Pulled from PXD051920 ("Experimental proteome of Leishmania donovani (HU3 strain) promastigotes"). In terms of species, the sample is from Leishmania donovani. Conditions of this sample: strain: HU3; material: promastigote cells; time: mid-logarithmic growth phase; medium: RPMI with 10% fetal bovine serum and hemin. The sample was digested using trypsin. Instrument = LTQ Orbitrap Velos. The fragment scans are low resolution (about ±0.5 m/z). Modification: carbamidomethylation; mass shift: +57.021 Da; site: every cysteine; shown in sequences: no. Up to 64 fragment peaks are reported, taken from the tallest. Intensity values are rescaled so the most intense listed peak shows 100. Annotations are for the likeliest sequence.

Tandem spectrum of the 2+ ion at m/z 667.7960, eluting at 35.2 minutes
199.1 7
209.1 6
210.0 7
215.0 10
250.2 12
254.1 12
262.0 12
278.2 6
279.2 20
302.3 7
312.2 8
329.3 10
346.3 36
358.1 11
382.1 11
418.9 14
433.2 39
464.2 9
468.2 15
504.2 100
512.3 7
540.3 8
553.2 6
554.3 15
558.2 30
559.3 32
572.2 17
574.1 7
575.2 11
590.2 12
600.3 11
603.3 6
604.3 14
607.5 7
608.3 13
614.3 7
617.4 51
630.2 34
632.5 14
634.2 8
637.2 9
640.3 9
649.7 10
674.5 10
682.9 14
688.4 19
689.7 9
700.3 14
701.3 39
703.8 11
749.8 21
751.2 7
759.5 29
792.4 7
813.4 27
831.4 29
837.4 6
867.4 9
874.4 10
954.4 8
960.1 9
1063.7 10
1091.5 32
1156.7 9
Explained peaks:
mz,ion
346.3,y4
433.2,y5 +S
504.2,y6 +A
617.4,y7 +I
688.4,y8 +A
759.5,y9 +A
874.4,y10 +D
1091.5,y12 +GC
831.4,b8
329.3,y4-NH3
558.2,b5-H2O
559.3,b5-NH3
630.2,b6-NH3
700.3,b7-H2O
701.3,b7-NH3
813.4,b8-H2O
Possible sequences:
  QDGCDAAIASGGGR, 99%
Elemental formula: C50H83N19O22S; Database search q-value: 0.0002; Precursor neutral mass: 1333.577 Da; Residues whose order the peaks leave open: Q1-D2, G3-C4, G11-R14